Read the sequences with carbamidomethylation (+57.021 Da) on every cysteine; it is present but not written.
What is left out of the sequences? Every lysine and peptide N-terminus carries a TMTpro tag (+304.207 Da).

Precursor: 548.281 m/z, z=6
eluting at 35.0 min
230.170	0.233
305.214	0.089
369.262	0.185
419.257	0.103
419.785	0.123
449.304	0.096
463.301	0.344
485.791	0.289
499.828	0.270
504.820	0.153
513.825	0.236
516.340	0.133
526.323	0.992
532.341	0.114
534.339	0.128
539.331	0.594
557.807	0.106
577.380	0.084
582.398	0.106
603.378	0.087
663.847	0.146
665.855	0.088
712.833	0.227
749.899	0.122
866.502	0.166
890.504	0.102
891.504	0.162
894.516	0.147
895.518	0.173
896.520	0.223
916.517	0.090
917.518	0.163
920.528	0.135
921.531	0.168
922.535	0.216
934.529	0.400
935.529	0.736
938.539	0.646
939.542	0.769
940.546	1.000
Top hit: NLAPHHAS(ph)PDPPAPPASASDPHREK, 0.90
Mods: phosphorylation on S8
Explained intensity: 13%
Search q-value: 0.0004
From protein: Nuclear receptor corepressor 2 (NCOR2, Q9Y618)
Location: 1998-2022
Species: Homo sapiens
Observed mass: 3283.642 Da
Order taken from the database: P4-D10, P11-P14, P15-A16, S17-D20, P21-K25
Fragment ions: [(305.214, "tag ion"), (419.257, "b1+"), (485.791, "y5++"), (532.341, "b2+"), (557.807, "b8-H3PO4++"), (603.378, "b3+"), (663.847, "b10-H3PO4++"), (665.855, "y9++"), (712.833, "b10++"), (749.899, "y11++")]

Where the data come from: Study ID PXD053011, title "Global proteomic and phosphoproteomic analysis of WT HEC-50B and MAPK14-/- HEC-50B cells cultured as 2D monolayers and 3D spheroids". Species of origin: Homo sapiens. Conditions of this sample: strain: HEC-50B; material: cells; time: 12 days culture; extract: phosphopeptides (Fe-NTA enrichment); mixed conditions: wild type and MAPK14 knockout, 2D monolayer and 3D spheroid; fraction: 2. The proteins underwent trypsin digestion. Instrument: Orbitrap Exploris 480, HCD.